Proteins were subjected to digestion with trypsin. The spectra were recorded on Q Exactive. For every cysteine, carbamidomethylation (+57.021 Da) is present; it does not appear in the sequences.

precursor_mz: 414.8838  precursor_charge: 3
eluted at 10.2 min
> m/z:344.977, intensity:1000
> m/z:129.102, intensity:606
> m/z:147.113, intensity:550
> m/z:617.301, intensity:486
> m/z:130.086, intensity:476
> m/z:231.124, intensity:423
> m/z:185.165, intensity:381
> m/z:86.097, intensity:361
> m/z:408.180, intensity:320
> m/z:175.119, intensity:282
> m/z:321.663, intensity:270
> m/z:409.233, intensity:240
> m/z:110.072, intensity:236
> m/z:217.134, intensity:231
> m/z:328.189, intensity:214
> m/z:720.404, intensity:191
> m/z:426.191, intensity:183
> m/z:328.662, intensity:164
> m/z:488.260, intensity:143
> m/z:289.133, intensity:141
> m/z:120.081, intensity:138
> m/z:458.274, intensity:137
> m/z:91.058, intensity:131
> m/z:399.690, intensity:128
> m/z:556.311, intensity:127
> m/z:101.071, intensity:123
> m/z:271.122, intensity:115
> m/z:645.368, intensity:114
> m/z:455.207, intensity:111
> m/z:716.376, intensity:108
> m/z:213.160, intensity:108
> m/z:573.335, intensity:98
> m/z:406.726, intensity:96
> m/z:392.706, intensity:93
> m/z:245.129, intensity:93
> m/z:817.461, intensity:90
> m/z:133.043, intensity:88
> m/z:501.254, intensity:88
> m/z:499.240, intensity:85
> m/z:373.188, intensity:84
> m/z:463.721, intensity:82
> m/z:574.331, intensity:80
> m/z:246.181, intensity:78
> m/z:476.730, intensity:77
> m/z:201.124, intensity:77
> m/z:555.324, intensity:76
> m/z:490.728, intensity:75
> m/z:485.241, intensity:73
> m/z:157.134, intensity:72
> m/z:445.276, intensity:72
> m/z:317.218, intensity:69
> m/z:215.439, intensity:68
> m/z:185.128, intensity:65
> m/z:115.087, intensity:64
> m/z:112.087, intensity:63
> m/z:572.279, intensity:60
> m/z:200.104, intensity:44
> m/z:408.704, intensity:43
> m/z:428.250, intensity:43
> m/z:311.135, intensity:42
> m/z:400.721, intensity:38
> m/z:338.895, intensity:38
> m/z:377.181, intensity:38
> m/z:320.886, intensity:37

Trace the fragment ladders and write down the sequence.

Precursor m/z 414.8838, charge 3+, neutral mass 1241.630 Da.

The y ladder begins at 19.018 (water plus a proton) and is read from the C-terminus:
y1 147.113: +128.095 = K
y2 246.181: +99.068 = V
y3 317.218: +71.037 = A
y4 445.276: +128.058 = Q
y5 573.335: +128.059 = Q
y6 720.404: +147.069 = F
y7 817.461: +97.057 = P
Beyond the last y ion, up to the whole peptide (MH+): 425.18 = a gap of unknown composition

b ions, from the N-terminus, starting at a proton (1.007):
b2 289.133: +288.126 = a gap that fits C(+57.02) + K (order open)
b3 426.191: +137.058 = H

Combined: [288.126 Da]HPFQQAVK. These steps give only the mass of each gap.

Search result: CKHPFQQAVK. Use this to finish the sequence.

288.126: C[Carbamidomethyl]K, 288.126 by calculation
Its calculated mass is 1241.634 Da, and the precursor gives 1241.630.

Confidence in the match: very high
Peak labels: y(1)-H2O = 129.10; y(1) = 147.11; y(1)-NH3 = 130.09; b(3)-H2O = 408.18; y(7)++ = 409.23; immonium H = 110.07; y(6) = 720.40; b(3) = 426.19; b(2) = 289.13; immonium F = 120.08; b(6)++ = 399.69; y(5)-NH3 = 556.31; immonium Q = 101.07; b(2)-H2O = 271.12; b(7)-NH3++ = 455.21; y(5) = 573.34; y(7) = 817.46; a(1) = 133.04; b(8)++ = 499.24; PFQ internal = 373.19; b(7)++ = 463.72; y(2) = 246.18; b(8)-NH3++ = 490.73; y(4) = 445.28; y(3) = 317.22; PFQQA internal = 572.28; y(4)-NH3 = 428.25; y(7)-NH3++ = 400.72